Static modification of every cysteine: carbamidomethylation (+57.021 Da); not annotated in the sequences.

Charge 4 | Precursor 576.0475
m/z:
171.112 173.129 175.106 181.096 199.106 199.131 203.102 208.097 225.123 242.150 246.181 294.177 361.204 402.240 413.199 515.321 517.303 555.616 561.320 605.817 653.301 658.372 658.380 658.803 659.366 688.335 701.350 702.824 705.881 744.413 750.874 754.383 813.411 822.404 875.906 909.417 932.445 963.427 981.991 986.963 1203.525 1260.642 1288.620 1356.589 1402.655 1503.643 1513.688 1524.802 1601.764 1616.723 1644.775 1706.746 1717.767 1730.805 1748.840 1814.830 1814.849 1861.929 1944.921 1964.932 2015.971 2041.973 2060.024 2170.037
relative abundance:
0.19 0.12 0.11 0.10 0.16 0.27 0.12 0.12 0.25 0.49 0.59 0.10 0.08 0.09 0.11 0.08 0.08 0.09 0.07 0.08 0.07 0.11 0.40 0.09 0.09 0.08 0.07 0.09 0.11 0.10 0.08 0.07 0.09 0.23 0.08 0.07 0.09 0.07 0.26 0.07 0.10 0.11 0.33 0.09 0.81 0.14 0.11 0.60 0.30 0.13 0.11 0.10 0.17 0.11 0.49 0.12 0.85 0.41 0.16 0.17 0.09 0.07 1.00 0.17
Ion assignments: y2 +VK at 246.181, y3 +D at 361.204, y5 +SL at 561.320, y6 +P at 658.380, y14 at 1601.764, y15 +F at 1748.840, y16 +I at 1861.929, y17²⁺ +T at 981.991, y18 +P at 2060.024, b2 +LQ at 242.150, b2-NH3 at 225.123
Peptide: LQPTIFSSYQLLVDPSLDVK with a calcium ion in place of two protons (+37.947 Da) (unlocalised), probability 0.40

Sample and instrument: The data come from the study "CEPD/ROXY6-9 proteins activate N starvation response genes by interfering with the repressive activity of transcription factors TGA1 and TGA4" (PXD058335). The origin of the sample is Arabidopsis thaliana. Cleaved with trypsin. Data were collected on Q Exactive HF. Fragment m/z values are singly charged equivalents where a charge could be assigned, and as recorded otherwise.